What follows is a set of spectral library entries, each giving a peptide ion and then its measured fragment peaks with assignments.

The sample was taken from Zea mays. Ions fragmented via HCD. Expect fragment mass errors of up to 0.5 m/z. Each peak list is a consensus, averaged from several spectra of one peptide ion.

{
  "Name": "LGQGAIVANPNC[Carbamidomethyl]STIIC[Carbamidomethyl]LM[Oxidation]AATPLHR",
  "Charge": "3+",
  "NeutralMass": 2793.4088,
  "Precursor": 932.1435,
  "MZ": [129.5,135.9,159.1,169.1,171.2,175.2,185.1,186.2,187.2,197.2,212.2,213.2,242.2,258.1,284.3,299.2,301.3,302.2,311.2,312.2,314.2,316.3,325.4,341.2,353.3,356.2,358.2,371.3,372.2,382.3,383.3,399.3,410.3,427.3,454.3,481.3,495.4,496.3,512.4,522.4,523.4,524.4,540.4,542.3,567.4,593.5,611.4,623.5,624.5,638.5,639.5,694.5,695.6,765.6,766.6,779.4,806.5,834.5,848.6,849.7,864.7,880.6,881.5,905.5,912.6,913.6,921.7,954.5,961.6,962.6,977.6,986.3,987.2,993.6,1025.7,1026.8,1042.8,1043.8,1068.6,1078.9,1079.6,1121.7,1122.6,1128.0,1128.8,1164.7,1167.6,1185.6,1186.7,1187.7,1234.8,1235.7,1259.7,1280.7,1292.7,1298.8,1299.7,1348.9,1350.8,1351.7],
  "intensity": [209,168,373,164,129,264,191,222,135,137,185,169,161,135,141,222,505,126,140,170,128,128,173,196,155,153,431,140,178,285,184,163,245,201,169,129,160,159,136,805,311,151,219,190,178,175,169,454,153,126,134,388,169,402,134,128,197,207,207,154,217,999,228,273,242,159,152,346,195,126,207,677,189,178,193,148,221,188,538,333,133,328,205,216,212,240,290,530,251,138,353,190,139,207,180,312,211,128,429,195],
  "ion": ["","","","","b2+","y1+","","","","","","","","","","b3+","","","","y2+","","","","","","b4+","","","","","","a5+","b5-NH3+","b5+","","","","","a6+","y4+","y4+ isotope","","b6+","","","y10++","","y5+","y5+ isotope","","b7+","y6+","y6+ isotope","y7+","y7+ isotope","","b9-H2O+","","","","","y15++","","","y8+","y8+ isotope","","","","","","y17++","","","y9+","y9+ isotope","","","","y19++","","","","","","","","y10+ or b23++","","","","","","y11-H2O+","","y11+","y11+ isotope","","",""]
}
Reliability: near certain

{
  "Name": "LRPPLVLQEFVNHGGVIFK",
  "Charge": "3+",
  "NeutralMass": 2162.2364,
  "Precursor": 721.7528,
  "MZ": [187.1,244.1,577.5,578.5,620.5,687.6,790.6,792.6,829.8,856.7,917.7,918.7,935.8,970.6,1016.7,1046.7,1047.7,1071.6,1087.7,1117.7,1193.8,1246.7,1292.9,1406.9,1407.9],
  "intensity": [418,448,462,256,442,170,184,192,942,500,321,154,486,336,627,642,330,90,999,240,255,184,144,286,144],
  "ion": ["","","b5+","","y6+","","","","b15++","","b8+","b8+ isotope","b17++","y9+","y18-H2O++","b9+","b9+ isotope","","","y10+","b10+","y11+","b11+","b12+","b12+ isotope"]
}
Reliability: near certain